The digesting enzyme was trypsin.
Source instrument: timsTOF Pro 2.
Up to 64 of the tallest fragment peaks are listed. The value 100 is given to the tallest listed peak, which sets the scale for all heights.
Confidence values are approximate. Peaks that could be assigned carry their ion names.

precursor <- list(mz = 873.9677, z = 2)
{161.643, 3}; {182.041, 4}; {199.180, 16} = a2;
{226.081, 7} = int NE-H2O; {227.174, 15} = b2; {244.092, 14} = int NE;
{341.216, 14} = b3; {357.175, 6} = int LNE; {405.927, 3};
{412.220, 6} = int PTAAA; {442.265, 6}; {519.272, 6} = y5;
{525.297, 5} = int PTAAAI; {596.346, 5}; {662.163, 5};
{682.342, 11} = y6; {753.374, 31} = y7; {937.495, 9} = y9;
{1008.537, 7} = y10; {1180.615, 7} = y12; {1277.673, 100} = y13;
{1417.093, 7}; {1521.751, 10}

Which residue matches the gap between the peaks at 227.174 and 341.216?
Between the peaks lies a gap of 114.042, matching asparagine (N), for which the residue mass is 114.043.

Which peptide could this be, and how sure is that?
ILNEPTAAAIAYGLDSK
Confidence: 99%